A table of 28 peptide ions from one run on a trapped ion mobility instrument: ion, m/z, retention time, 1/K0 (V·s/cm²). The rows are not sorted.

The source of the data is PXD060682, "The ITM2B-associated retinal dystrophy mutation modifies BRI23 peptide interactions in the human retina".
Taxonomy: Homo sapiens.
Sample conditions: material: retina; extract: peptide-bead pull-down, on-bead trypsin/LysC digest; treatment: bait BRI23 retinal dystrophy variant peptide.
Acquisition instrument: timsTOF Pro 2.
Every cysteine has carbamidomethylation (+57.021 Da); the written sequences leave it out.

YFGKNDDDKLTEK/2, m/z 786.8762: 10.2 min, 1/K0 1.031
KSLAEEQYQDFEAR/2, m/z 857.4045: 19.3 min, 1/K0 1.113
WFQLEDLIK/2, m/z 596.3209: 42.1 min, 1/K0 0.925
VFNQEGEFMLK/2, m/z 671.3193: 29.2 min, 1/K0 0.974
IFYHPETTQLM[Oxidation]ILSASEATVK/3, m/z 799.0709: 37.2 min, 1/K0 1.044
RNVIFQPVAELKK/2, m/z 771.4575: 22.2 min, 1/K0 1.046
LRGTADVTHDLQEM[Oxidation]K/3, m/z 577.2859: 19.4 min, 1/K0 0.869
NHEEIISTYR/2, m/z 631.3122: 13.2 min, 1/K0 0.945
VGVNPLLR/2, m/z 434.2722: 22.1 min, 1/K0 0.799
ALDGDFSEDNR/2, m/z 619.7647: 14.2 min, 1/K0 0.920
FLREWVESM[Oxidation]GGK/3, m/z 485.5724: 30.3 min, 1/K0 0.801
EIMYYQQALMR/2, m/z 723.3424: 30.7 min, 1/K0 1.015
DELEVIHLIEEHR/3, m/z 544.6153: 37.3 min, 1/K0 0.809
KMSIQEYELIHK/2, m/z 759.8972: 20.9 min, 1/K0 1.047
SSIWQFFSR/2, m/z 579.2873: 41.2 min, 1/K0 0.870
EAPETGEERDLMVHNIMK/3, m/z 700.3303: 23.3 min, 1/K0 0.961
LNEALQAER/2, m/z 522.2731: 11.0 min, 1/K0 0.876
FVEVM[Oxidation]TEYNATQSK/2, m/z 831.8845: 24.1 min, 1/K0 1.081
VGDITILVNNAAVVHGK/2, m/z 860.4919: 32.0 min, 1/K0 1.156
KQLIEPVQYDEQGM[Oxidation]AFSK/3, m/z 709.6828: 27.2 min, 1/K0 0.904
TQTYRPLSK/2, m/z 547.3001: 8.2 min, 1/K0 0.868
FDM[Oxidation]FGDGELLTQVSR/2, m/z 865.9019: 39.6 min, 1/K0 1.102
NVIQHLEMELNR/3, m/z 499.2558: 33.5 min, 1/K0 0.761
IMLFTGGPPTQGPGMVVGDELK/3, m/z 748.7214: 32.6 min, 1/K0 0.951
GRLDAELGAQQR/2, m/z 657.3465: 12.5 min, 1/K0 0.980
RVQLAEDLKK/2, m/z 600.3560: 10.6 min, 1/K0 0.935
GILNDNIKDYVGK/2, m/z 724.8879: 26.7 min, 1/K0 1.038
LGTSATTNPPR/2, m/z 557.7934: 8.4 min, 1/K0 0.902